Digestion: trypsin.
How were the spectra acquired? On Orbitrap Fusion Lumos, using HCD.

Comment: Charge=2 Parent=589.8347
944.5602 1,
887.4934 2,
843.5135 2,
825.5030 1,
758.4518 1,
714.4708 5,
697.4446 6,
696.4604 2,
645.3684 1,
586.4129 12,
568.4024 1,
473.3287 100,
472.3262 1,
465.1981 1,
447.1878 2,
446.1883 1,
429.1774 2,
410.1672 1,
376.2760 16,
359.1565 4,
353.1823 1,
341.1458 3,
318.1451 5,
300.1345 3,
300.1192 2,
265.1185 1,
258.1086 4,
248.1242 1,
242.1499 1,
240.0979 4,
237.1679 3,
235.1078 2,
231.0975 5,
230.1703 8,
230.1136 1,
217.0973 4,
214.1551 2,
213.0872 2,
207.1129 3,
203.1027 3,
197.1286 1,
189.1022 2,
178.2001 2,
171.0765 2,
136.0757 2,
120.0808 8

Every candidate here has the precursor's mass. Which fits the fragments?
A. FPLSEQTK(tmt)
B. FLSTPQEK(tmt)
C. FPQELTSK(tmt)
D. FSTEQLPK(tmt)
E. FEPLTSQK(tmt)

Answer: D, FSTEQLPK(tmt). In terms of matched b and y ions, the counts are 1 for A, 1 for B, 1 for C, 8 for D and 1 for E.

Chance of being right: 99%
Peak annotations: 120.0808 -> immonium F, 203.1027 -> internal TE-CO, 207.1129 -> a2, 213.0872 -> internal TE-H2O, 214.1551 -> internal QL-CO, 217.0973 -> b2-H2O, 230.1136 -> internal EQ-CO, 230.1703 -> whole tag, 231.0975 -> internal TE, 235.1078 -> b2, 240.0979 -> internal EQ-H2O, 242.1499 -> internal QL, 258.1086 -> internal EQ, 318.1451 -> b3-H2O, 341.1458 -> internal TEQ-H2O, 359.1565 -> internal TEQ, 376.2760 -> y1, 446.1883 -> internal STEQ, 447.1878 -> b4-H2O, 465.1981 -> b4, 473.3287 -> y2, 568.4024 -> y3-H2O, 586.4129 -> y3, 696.4604 -> y4-H2O, 697.4446 -> y4-NH3, 714.4708 -> y4, 825.5030 -> y5-H2O, 843.5135 -> y5, 944.5602 -> y6